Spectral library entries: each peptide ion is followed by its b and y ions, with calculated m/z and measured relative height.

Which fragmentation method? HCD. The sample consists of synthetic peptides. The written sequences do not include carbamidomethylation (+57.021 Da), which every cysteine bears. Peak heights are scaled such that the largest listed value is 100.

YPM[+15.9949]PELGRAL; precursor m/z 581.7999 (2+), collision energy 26
(755.441, 100) [y7+]
(500.268, 82) [y9++]
(451.742, 32) [y8++]
(902.476, 24) [y8+]
(408.159, 13) [b3+]
(261.123, 10) [b2+]
(416.262, 7) [y4+]
(529.346, 7) [y5+]
(378.224, 6) [y7++]
(658.388, 5) [y6+]
(480.734, 3) [b8++]
(516.253, 3) [b9++]
(999.529, 3) [y9+]
(747.338, 2) [b6+]
(634.254, 1) [b5+]

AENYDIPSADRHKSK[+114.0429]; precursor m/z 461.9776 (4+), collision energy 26
(570.299, 100) [y9++]
(380.535, 25) [y9+++]
(593.220, 23) [b5+]
(521.773, 13) [y8++]
(684.355, 11) [y11++]
(201.087, 8) [b2+]
(626.841, 6) [y10++]
(315.130, 5) [b3+]
(348.188, 3) [y2+]
(478.193, 3) [b4+]
(765.887, 3) [y12++]
(478.257, 2) [y7++]
(706.304, 2) [b6+]
(261.156, 1) [y1+]

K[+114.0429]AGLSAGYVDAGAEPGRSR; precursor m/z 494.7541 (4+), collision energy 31
(508.249, 100) [y10++]
(450.736, 49) [y9++]
(557.784, 37) [y11++]
(415.217, 23) [y8++]
(699.378, 22) [b7+]
(862.442, 17) [b8+]
(667.826, 14) [y13++]
(286.667, 12) [y5++]
(639.315, 8) [y12++]
(572.326, 5) [y5+]
(571.320, 4) [b5+]
(642.357, 4) [b6+]
(386.707, 3) [y7++]
(314.182, 2) [b2+]
(371.204, 2) [b3+]
(484.288, 2) [b4+]
(701.369, 2) [y6+]
(703.345, 2) [y14++]
(746.861, 2) [y15++]
(175.119, 1) [y1+]
(350.193, 1) [b7++]
(351.188, 1) [y6++]
(372.191, 1) [y11+++]

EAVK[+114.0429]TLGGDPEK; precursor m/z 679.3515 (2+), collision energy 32
(816.410, 100) [y8+]
(373.208, 91) [y3+]
(602.278, 56) [y6+]
(715.362, 41) [y7+]
(1058.548, 38) [y9+]
(201.087, 26) [b2+]
(529.777, 21) [y9++]
(579.312, 19) [y10++]
(147.113, 12) [y1+]
(545.257, 10) [y5+]
(1157.616, 8) [y10+]
(276.155, 5) [y2+]
(488.235, 5) [y4+]
(542.293, 5) [b4+]
(985.495, 4) [b9+]
(300.155, 3) [b3+]
(614.830, 2) [y11++]
(643.341, 2) [b5+]
(756.425, 2) [b6+]

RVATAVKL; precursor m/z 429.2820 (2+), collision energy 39
(499.299, 100) [b5+]
(598.367, 87) [b6+]
(260.197, 37) [y2+]
(428.262, 12) [b4+]
(726.462, 9) [b7+]
(132.102, 5) [y1+]
(327.214, 2) [b3+]
(256.177, 1) [b2+]

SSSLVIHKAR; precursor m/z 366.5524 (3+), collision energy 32
(511.310, 100) [y4+]
(624.394, 84) [y5+]
(256.159, 57) [y4++]
(723.462, 48) [y6+]
(374.251, 44) [y3+]
(362.235, 35) [y6++]
(312.701, 31) [y5++]
(175.119, 27) [y1+]
(175.071, 23) [b2+]
(462.293, 19) [y8++]
(246.156, 16) [y2+]
(418.777, 15) [y7++]
(505.809, 6) [y9++]
(836.547, 4) [y7+]

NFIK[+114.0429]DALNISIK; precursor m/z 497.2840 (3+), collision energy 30
(574.356, 100) [y5+]
(614.867, 68) [y10++]
(558.325, 66) [y9++]
(873.504, 54) [y8+]
(347.229, 44) [y3+]
(687.440, 37) [y6+]
(262.119, 36) [b2+]
(460.313, 32) [y4+]
(147.113, 26) [y1+]
(758.477, 25) [y7+]
(688.401, 18) [y11++]
(375.203, 17) [b3+]
(260.197, 15) [y2+]
(803.405, 9) [b6+]
(1115.642, 7) [y9+]
(617.341, 4) [b4+]

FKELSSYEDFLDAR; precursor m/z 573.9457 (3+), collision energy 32
(246.156, 100) [y2+]
(361.183, 73) [y3+]
(736.362, 71) [y6+]
(474.267, 70) [y4+]
(621.336, 47) [y5+]
(865.405, 28) [y7+]
(692.361, 17) [b6+]
(175.119, 15) [y1+]
(405.213, 13) [b3+]
(1099.494, 12) [b9+]
(276.171, 11) [b2+]
(518.297, 11) [b4+]
(855.425, 10) [b7+]
(311.171, 8) [y5++]
(605.329, 7) [b5+]
(550.251, 4) [b9++]
(237.637, 3) [y4++]
(984.467, 3) [b8+]
(1028.468, 3) [y8+]
(1246.563, 2) [b10+]
(303.168, 1) [b5++]
(368.685, 1) [y6++]
(492.737, 1) [b8++]
(514.738, 1) [y8++]
(601.770, 1) [y10++]
(1115.500, 1) [y9+]

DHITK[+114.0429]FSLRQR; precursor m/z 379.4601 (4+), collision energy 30
(403.735, 100) [y6++]
(253.093, 52) [b2+]
(330.201, 41) [y5++]
(366.177, 18) [b3+]
(175.119, 6) [y1+]
(467.225, 6) [b4+]
(286.685, 4) [y4++]
(524.804, 3) [y7++]
(269.493, 2) [y6+++]
(303.178, 2) [y2+]
(459.279, 2) [y3+]
(230.143, 1) [y3++]
(659.395, 1) [y5+]

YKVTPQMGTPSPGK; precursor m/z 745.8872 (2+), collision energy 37
(301.187, 100) [y3+]
(999.493, 70) [y10+]
(485.272, 66) [y5+]
(292.166, 42) [b2+]
(391.234, 36) [b3+]
(774.381, 22) [y8+]
(1100.541, 21) [y11+]
(643.341, 18) [y7+]
(204.134, 17) [y2+]
(1199.609, 17) [y12+]
(492.282, 13) [b4+]
(147.113, 12) [y1+]
(388.219, 10) [y4+]
(586.320, 9) [y6+]
(500.250, 7) [y10++]
(902.440, 5) [y9+]
(1006.503, 2) [b9+]
(550.774, 1) [y11++]
(664.356, 1) [y13++]
(717.393, 1) [b6+]

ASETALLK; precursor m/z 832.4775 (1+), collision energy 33
(460.204, 100) [b5+]
(573.288, 63) [b6+]
(373.281, 50) [y3+]
(260.197, 45) [y2+]
(389.167, 44) [b4+]
(444.318, 31) [y4+]
(545.366, 28) [y5+]
(147.113, 27) [y1+]
(686.372, 10) [b7+]
(674.408, 9) [y6+]
(159.076, 8) [b2+]
(288.119, 8) [b3+]
(761.440, 6) [y7+]

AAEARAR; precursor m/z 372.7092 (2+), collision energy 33
(237.151, 100) [y4++]
(175.119, 49) [y1+]
(143.081, 43) [b2+]
(337.191, 35) [y6++]
(499.262, 15) [b5+]
(246.156, 13) [y2+]
(301.672, 12) [y5++]
(272.124, 9) [b3+]
(473.294, 9) [y4+]
(602.337, 8) [y5+]
(570.299, 7) [b6+]

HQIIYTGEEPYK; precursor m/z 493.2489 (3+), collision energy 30
(492.293, 100) [b4+]
(722.336, 77) [y6+]
(379.209, 75) [b3+]
(407.229, 59) [y3+]
(823.383, 57) [y7+]
(266.125, 36) [b2+]
(655.356, 25) [b5+]
(147.113, 23) [y1+]
(986.447, 18) [y8+]
(536.271, 16) [y4+]
(665.314, 14) [y5+]
(310.176, 8) [y2+]
(412.195, 7) [y7++]
(378.706, 6) [b6++]
(246.650, 2) [b4++]
(328.182, 1) [b5++]

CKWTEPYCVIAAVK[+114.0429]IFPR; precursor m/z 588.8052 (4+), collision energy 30
(532.324, 100) [y4+]
(419.240, 87) [y3+]
(272.172, 74) [y2+]
(1015.605, 73) [y8+]
(705.302, 72) [b5+]
(774.462, 61) [y5+]
(401.681, 52) [b6++]
(944.568, 51) [y7+]
(873.531, 41) [y6+]
(1128.689, 37) [y9+]
(387.735, 29) [y5++]
(437.269, 29) [y6++]
(549.973, 29) [y13+++]
(175.119, 24) [y1+]
(576.260, 24) [b4+]
(508.306, 22) [y8++]
(694.398, 21) [y11++]
(824.456, 20) [y13++]
(472.787, 19) [y7++]
(564.848, 19) [y9++]
(775.929, 16) [y12++]
(965.419, 16) [b7+]
(353.155, 15) [b5++]
(289.133, 14) [b2+]
(475.212, 13) [b3+]
(563.228, 13) [b8++]
(612.762, 10) [b9++]
(704.823, 10) [b11++]
(1227.757, 8) [y10+]
(483.213, 6) [b7++]
(802.355, 5) [b6+]
(1125.449, 5) [b8+]
(1224.518, 5) [b9+]